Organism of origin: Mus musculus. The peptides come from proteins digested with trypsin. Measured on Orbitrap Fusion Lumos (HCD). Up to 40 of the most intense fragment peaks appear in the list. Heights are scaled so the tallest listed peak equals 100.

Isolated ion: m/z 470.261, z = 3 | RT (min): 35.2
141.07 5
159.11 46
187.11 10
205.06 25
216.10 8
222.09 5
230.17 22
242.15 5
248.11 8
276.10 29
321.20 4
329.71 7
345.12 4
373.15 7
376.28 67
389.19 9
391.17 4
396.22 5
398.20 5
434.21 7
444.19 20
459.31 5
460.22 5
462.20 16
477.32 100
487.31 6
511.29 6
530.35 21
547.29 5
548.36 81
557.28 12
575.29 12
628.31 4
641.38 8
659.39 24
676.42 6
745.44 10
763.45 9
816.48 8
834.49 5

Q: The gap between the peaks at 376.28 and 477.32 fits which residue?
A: Spacing 101.04 -> threonine (T), residue mass 101.05.

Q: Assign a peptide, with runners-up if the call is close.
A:
* SVM[Oxidation]GALASQATK[TMT6plex] - 0.99

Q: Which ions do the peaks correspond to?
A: 477.32 y2, 548.36 y3, 376.28 y1, 159.11 a2, 276.10 internal-M[Oxidation]GA, 205.06 internal-M[Oxidation]G, 659.39 y4-17, 230.17 tag ion, 530.35 y3-18, 444.19 b5-18, 462.20 b5, 575.29 b6, 557.28 b6-18, 745.44 y5-18, 187.11 b2, 763.45 y5, 389.19 internal-M[Oxidation]GAL, 216.10 internal-SQ, 816.48 y6-18, 434.21 a5, 329.71 y4-18^2+, 373.15 b4-18, 676.42 y4, 511.29 b6-64, 459.31 y2-18, 398.20 b5-64, 242.15 internal-GAL, 547.29 a6, 834.49 y6, 628.31 b7-18, 391.17 b4